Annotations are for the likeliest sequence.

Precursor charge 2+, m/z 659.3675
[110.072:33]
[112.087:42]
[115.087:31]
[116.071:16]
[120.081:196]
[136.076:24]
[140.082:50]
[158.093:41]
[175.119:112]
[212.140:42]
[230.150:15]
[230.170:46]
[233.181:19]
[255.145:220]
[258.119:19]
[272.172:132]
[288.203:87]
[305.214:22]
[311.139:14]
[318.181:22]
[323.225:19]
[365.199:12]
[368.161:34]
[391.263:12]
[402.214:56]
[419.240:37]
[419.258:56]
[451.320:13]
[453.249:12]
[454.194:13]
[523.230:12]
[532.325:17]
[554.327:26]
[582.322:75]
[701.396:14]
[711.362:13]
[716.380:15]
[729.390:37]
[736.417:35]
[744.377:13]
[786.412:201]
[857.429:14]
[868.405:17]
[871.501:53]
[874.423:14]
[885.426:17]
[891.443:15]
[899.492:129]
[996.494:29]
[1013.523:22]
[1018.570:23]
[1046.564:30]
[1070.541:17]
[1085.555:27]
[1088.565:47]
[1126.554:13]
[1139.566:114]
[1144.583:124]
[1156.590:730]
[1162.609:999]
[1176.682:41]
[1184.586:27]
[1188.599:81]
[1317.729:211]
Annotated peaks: 112.087 = immonium R-17, 120.081 = immonium F, 136.076 = immonium Y, 158.093 = y1-17, 175.119 = y1, 255.145 = y2-17, 272.172 = y2, 305.214 = cleaved tag, 318.181 = FGL internal, 368.161 = YFG internal, 391.263 = a1, 402.214 = y3-17, 419.240 = y3, 419.258 = b1, 532.325 = y4, 554.327 = a2, 582.322 = b2, 701.396 = a3, 729.390 = b3, 736.417 = y6, 786.412 = b4, 871.501 = a5, 899.492 = b5, 1018.570 = a6, 1046.564 = b6, 1317.729 = precursor
Assignment: (tmtpro)-NYFGLFPR
P(correct): 0.99
Modified residues: a TMTpro tag on the N-terminus | Monoisotopic mass: 1316.7202 Da | Cleavages seen: 7 of 7 | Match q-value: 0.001 | Protein's organism: Homo sapiens | Neutral mass: 1316.720 Da | Residues whose order the peaks leave open: none

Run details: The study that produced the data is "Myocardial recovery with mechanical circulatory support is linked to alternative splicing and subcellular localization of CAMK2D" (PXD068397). The sample was prepared from Homo sapiens. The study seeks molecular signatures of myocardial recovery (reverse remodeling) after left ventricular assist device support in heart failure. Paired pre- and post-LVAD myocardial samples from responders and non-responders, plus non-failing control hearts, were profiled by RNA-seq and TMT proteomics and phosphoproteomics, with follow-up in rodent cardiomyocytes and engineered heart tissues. Cleavage enzyme: trypsin. Instrument = Q Exactive HF-X. These are deconvoluted peaks, so an ion of higher charge, the precursor included, can appear at its 1+ m/z.